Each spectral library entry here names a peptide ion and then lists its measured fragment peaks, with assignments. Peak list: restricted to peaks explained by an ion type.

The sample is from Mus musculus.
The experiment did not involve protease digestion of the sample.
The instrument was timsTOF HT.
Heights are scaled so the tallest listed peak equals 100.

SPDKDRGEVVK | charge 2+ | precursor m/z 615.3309
465.769 18 y_8++
492.741 15 b_9++
523.284 14 y_9++
533.276 12 b_10-H2O++
542.272 30 b_10++
543.248 21 b_5
571.818 46 y_10++
606.324 100 parent-H2O++
687.419 57 y_6
699.347 20 b_6
739.340 10 b_7-NH3
785.431 29 y_7-NH3
802.432 23 y_7
885.402 11 b_8
956.474 15 a_9
984.469 12 b_9
1028.530 11 y_9-NH3
1045.566 19 y_9
1065.553 11 b_10-H2O
1083.537 10 b_10
1084.534 11 b_10 iso1
Chance of being right: 0.99

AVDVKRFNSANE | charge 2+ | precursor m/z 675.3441
385.215 20 b_4
509.281 24 b_9++
532.789 37 y_9++
590.300 22 y_10++
593.302 14 b_11-NH3++
601.821 34 b_11++
639.825 14 y_11++
666.341 26 parent-H2O++
666.835 100 parent-NH3++
669.409 13 b_6
837.386 15 y_7
912.525 11 b_8-H2O
913.484 17 b_8-NH3
930.524 11 b_8
965.485 15 y_8
1017.544 13 b_9
1088.586 13 b_10
1179.578 13 y_10
Chance of being right: 0.99

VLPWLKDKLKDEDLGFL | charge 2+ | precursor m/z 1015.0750
496.296 16 b_4
564.309 20 y_5
737.468 32 b_6
790.934 56 b_13++
808.363 13 y_7
847.490 41 b_14++
852.494 28 b_7
875.996 18 b_15++
876.495 22 b_15++ iso1
900.490 51 y_15-NH3++
909.000 79 y_15++
936.461 29 y_8
949.528 100 b_16++
965.543 32 y_16++
1006.068 36 parent-H2O++
1093.670 27 b_9
1221.773 12 b_10
1533.849 11 y_13
1534.857 18 y_13 iso1
Chance of being right: 0.99

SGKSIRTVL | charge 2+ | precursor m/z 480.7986
273.158 3 b_3
315.191 2 b_6++
332.222 1 y_3
342.176 2 b_4-H2O
360.188 7 b_4
365.716 7 b_7++
400.254 4 y_7-NH3++
406.244 2 b_8-H2O++
408.771 13 y_7++
415.250 13 b_8++
428.274 2 y_8-H2O++
437.283 12 y_8++
455.263 1 b_5-H2O
471.293 1 y_4-NH3
471.792 7 parent-H2O++
488.320 9 y_4
601.404 17 y_5
629.374 4 b_6
670.424 6 y_6-H2O
688.436 100 y_6
702.427 3 a_7
730.421 6 b_7
799.512 1 y_7-NH3
801.492 4 a_8
816.530 8 y_7
829.489 6 b_8
873.550 4 y_8
Chance of being right: 0.99